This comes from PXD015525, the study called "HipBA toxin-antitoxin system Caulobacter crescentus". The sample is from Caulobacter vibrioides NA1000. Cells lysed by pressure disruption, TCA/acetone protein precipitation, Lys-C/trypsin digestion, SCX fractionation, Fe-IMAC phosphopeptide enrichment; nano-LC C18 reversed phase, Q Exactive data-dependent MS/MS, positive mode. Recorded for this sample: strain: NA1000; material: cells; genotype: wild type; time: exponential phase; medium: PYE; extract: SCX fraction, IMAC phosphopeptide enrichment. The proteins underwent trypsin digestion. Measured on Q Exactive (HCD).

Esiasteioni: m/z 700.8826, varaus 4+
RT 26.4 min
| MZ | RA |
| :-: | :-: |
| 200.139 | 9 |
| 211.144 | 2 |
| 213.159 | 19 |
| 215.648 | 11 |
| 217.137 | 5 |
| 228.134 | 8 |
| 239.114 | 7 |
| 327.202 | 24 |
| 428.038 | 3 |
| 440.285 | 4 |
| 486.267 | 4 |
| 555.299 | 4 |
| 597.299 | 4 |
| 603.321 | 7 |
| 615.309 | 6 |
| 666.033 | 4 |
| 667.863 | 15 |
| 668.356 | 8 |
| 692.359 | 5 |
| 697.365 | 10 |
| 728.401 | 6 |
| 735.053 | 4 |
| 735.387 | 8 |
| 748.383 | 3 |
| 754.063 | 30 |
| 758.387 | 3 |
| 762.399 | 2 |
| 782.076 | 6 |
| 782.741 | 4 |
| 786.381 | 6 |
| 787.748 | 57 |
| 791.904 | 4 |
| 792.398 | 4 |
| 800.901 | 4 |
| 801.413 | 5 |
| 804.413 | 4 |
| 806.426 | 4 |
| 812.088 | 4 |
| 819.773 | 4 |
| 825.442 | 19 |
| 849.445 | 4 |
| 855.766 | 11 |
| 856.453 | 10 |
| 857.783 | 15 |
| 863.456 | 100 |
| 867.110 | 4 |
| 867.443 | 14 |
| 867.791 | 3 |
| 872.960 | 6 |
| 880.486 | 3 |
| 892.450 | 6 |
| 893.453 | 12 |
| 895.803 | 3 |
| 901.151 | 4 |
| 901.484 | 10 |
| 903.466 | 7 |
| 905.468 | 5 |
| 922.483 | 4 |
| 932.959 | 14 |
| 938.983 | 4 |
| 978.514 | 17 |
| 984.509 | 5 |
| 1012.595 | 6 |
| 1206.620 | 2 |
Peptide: VINLTGLGRAPTSADSALFLSNGDVRR, highly likely
Molecular formula: C120H202N38O39
Theoretical neutral mass: 2799.4991 Da
Bonds covered: 12 of 26
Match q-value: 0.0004
Protein match: TonB-dependent receptor (CCNA_02910, A0A0H3CBS1)
Location: 264-290
Protein's organism: Caulobacter vibrioides
Precursor neutral mass: 2799.501 Da
Labelled peaks: int(IN-CO) (200.139), b2 (213.159), y3^2+ (215.648), int(IN) (228.134), b3 (327.202), b4 (440.285), y12^2+ (667.863), y20^3+ (697.365), y21^3+ (735.053), y21^3+ M+1 (735.387), y22^3+ (754.063), y7-NH3 (786.381), y23^3+ (787.748), y15^2+ (804.413), y24^3+ (825.442), y25^3+ (863.456), y26^3+ (901.151), y26^3+ M+1 (901.484), y17^2+ (903.466), y18^2+ (938.983)